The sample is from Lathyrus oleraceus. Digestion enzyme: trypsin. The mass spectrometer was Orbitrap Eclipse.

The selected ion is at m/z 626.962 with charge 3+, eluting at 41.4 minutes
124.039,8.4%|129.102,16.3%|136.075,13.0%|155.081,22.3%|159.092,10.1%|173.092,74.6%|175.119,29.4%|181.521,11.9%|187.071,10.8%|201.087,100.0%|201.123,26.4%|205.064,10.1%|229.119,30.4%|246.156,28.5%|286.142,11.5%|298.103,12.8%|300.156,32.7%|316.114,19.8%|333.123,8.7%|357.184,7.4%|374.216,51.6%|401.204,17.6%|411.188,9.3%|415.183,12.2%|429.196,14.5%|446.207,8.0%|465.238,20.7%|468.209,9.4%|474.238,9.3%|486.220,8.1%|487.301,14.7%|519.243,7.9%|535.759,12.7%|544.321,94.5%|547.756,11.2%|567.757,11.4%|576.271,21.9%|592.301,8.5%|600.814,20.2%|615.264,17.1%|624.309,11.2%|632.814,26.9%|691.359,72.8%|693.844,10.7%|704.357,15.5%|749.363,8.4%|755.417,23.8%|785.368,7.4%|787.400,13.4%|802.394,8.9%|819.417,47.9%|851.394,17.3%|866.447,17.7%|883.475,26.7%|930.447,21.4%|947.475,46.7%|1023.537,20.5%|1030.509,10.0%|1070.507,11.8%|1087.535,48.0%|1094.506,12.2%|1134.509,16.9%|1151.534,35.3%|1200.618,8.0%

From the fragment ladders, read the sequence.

The precursor at m/z 626.962 with charge 3+ has a neutral mass of 1877.864 Da.

y ions read from the C-terminal end; the starting point is water plus a proton (19.018):
y1 175.119: +156.101 = R
y2 246.156: +71.037 = A
y3 374.216: +128.060 = Q
y4 487.301: +113.085 = L/I
y5 544.321: +57.020 = G
y6 691.359: +147.038 = M(+15.99)
y7 819.417: +128.058 = Q
y8 947.475: +128.058 = Q
y9 1094.506: +147.031 = M(+15.99)
y10 1151.534: +57.028 = G
From the last y ion to the whole peptide (MH+): 727.34 = a gap of unknown composition

Stepping through the b ions from the N-terminus, beginning from a proton (1.007):
b2 201.087: +200.080 = tentatively A + E, order unknown
b3 300.156: +99.069 = V
b4 429.196: +129.040 = E
b5 486.220: +57.024 = G
b6 615.264: +129.044 = E
b8 785.368: +170.104 = tentatively A + V, or G + L/I, order unknown

Between the cleavages of b 615.264 and y 1151.534, by the precursor mass: 113.08 = L/I

From these steps alone: <200.080>VEGELGM[+15.9949]QQM[+15.9949]GLQAR. I and L are not distinguished.

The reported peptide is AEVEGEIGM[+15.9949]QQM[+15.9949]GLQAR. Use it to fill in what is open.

AE accounts for the 200.080 gap (calc. 200.080).
Its calculated mass is 1877.861 Da, and the precursor gives 1877.864.

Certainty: confident
Explained peaks: 175.119 = y1 | 246.156 = y2 | 374.216 = y3 | 487.301 = y4 | 544.321 = y5 | 691.359 = y6 | 819.417 = y7 | 947.475 = y8 | 474.238 = y8^2+ | 1094.506 = y9 | 547.756 = y9^2+ | 1151.534 = y10 | 576.271 = y10^2+ | 632.814 = y11^2+ | 201.087 = b2 | 300.156 = b3 | 429.196 = b4 | 486.220 = b5 | 615.264 = b6 | 785.368 = b8 | 357.184 = y3-NH3 | 755.417 = y7-CH4SO | 802.394 = y7-NH3 | 883.475 = y8-CH4SO | 930.447 = y8-NH3 | 1030.509 = y9-CH4SO | 1087.535 = y10-CH4SO | 1134.509 = y10-NH3 | 567.757 = y10-NH3^2+ | 1200.618 = y11-CH4SO | 600.814 = y11-CH4SO^2+ | 411.188 = b4-H2O | 468.209 = b5-H2O | 173.092 = a2 | 401.204 = a4 | 187.071 = int EG | 201.123 = int EV-CO | 205.064 = int GM[+15.9949] | 229.119 = int EV | 286.142 = int VEG | 298.103 = int EGE-H2O | 316.114 = int EGE | 333.123 = int GM[+15.9949]Q | 415.183 = int EVEG | 446.207 = int IGM[+15.9949]Q